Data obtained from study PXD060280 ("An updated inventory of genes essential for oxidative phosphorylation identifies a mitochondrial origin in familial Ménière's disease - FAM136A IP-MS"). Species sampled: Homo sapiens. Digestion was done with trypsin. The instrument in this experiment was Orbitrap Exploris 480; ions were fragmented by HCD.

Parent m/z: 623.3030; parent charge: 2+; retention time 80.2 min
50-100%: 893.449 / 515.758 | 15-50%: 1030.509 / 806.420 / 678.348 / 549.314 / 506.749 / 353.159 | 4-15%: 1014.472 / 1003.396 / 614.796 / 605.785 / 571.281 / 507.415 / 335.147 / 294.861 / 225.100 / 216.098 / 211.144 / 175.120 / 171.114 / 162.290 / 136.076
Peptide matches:
  SQHSQEFINR, 99%
Modified residues: none | Calculated mass: 1244.5898 Da | Cleavages seen: 6 of 9 | Observed mass: 1244.591 Da | Order taken from the database: S1-Q2, F7-N9
Annotated peaks:
175.12: y1
549.31: y4
678.35: y5
806.42: y6
893.45: y7
1030.51: y8
515.76: y8^2+
216.10: b2
353.16: b3
506.75: y8-H2O^2+
571.28: y9-NH3^2+
335.15: b3-H2O
614.80: precursor-NH3^2+
225.10: int HS